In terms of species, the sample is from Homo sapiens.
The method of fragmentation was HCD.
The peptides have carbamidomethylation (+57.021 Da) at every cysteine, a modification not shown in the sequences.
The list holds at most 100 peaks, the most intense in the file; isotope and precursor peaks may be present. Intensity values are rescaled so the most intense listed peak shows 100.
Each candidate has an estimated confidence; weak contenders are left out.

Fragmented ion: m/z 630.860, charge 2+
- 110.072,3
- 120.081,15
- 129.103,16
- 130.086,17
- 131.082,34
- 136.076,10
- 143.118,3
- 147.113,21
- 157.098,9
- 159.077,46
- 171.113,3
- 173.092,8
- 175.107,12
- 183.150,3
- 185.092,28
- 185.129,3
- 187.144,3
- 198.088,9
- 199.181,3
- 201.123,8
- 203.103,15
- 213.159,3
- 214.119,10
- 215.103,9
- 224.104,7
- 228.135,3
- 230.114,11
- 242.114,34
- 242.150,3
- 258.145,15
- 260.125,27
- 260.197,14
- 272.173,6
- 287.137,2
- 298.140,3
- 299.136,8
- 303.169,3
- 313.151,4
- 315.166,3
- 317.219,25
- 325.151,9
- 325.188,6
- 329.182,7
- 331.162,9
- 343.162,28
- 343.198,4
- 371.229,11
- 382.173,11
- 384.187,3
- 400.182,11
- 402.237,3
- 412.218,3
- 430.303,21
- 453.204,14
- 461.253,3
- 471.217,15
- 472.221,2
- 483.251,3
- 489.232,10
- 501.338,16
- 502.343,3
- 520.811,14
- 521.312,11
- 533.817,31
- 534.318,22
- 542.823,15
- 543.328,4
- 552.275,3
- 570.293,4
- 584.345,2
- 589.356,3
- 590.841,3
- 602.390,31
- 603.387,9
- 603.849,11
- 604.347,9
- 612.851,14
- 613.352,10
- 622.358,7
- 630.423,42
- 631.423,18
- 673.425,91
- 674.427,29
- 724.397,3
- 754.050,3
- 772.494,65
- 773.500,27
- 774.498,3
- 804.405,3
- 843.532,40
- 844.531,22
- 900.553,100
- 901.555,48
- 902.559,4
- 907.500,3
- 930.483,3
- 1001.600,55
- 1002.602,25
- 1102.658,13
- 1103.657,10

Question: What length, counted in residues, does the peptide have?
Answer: Length: 14 residues.

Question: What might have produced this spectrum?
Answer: SATTGAVATALGLK [0.99]

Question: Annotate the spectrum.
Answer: y1-H2O at 129.103; y1-NH3 at 130.086; a2 at 131.082; AV-CO internal at 143.118; y1 at 147.113; b2 at 159.077; AV internal at 171.113; AT internal at 173.092; TT-CO internal at 175.107; TT-H2O internal at 185.092; AL internal at 185.129; TT internal at 203.103; GAV internal at 228.135; TGA internal at 230.114; b3-H2O at 242.114; AVA internal at 242.150; b3 at 260.125; y2 at 260.197; y3 at 317.219; TGAV internal at 329.182; ATTG internal at 331.162; b4-H2O at 343.162; AVAT internal at 343.198; b5-H2O at 400.182; y4 at 430.303; b6-H2O at 471.217; b6-H2O iso1 at 472.221; b6 at 489.232; y5 at 501.338; y5 iso1 at 502.343; y12-H2O^2+ at 542.823; y12-H2O^2+ iso1 at 543.328; b7-H2O at 570.293; y6 at 602.390; y6 iso1 at 603.387; y7 at 673.425; y7 iso1 at 674.427; y8 at 772.494; y8 iso1 at 773.500; y8 iso2 at 774.498; y9 at 843.532; y9 iso1 at 844.531; y10 at 900.553; y10 iso1 at 901.555; y10 iso2 at 902.559; y11 at 1001.600; y11 iso1 at 1002.602; y12 at 1102.658; y12 iso1 at 1103.657